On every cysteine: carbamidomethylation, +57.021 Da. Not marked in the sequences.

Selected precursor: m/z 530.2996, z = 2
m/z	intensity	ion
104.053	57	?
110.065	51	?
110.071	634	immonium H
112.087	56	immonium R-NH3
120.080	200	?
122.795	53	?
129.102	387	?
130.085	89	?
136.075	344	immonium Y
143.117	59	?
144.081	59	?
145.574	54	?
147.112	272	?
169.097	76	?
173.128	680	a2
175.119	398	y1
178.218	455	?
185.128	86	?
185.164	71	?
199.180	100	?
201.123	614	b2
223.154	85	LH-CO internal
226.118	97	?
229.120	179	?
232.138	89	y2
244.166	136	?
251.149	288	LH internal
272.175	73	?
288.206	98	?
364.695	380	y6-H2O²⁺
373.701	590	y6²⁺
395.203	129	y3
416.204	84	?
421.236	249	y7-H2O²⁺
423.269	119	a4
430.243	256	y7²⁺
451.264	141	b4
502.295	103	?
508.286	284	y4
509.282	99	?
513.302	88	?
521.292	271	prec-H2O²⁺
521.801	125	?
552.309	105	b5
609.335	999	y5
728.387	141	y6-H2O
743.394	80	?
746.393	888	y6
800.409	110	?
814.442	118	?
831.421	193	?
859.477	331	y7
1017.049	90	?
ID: SLLHTLYGR
Match confidence: 99%
Other contenders: none
Chemical formula: C48H78N14O13
Error: -2.5 ppm
Explained intensity: 68%
Backbone bonds with an ion: 7 of 8
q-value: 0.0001
Species: Homo sapiens
Neutral mass: 1058.585 Da
Stretches of unproven order: S1-L2

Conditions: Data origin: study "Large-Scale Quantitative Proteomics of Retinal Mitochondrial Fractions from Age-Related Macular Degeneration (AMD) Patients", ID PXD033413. The origin of the sample is Homo sapiens. Conditions of this sample: material: retinal pigment epithelium, organelle-enriched fraction; clinical group: early AMD (Minnesota Grading System stage 2). Protease: trypsin. Instrument used: Orbitrap Fusion Lumos.